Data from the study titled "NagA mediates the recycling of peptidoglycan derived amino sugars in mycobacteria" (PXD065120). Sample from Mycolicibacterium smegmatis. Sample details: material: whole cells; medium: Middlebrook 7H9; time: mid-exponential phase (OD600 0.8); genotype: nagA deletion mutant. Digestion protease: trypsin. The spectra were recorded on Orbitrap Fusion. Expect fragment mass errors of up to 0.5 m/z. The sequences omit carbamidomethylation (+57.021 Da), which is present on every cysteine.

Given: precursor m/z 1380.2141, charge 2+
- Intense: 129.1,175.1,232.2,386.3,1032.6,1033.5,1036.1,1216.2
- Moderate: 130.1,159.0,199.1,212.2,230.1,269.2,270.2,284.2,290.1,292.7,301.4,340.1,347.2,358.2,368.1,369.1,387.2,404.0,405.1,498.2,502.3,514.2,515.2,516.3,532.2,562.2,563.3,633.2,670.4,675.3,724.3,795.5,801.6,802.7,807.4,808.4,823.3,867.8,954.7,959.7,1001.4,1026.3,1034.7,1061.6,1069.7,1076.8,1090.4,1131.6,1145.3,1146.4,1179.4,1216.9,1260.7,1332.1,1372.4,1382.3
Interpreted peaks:
y(1) +R 175.1
y(2) +D 290.1
y(3) +G 347.2
y(5) +NT 562.2
y(6) +I 675.3
y(9) +PLF 1032.6
y(10) +V 1131.6
b(6) 532.2
b(5)-H2O 386.3
b(6)-H2O 514.2
b(6)-NH3 515.2
a(11) 1001.4
b(5)-H2O 13C 387.2
y(5) 13C 563.3
Sequence: SSAGTKPATVETGAEIQVPLFINTGDR (fairly high)
Calculated mass: 2758.4137 Da; Backbone bonds with an ion: 8 of 26; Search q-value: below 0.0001; From protein: Elongation factor P (efp, A0QWR4)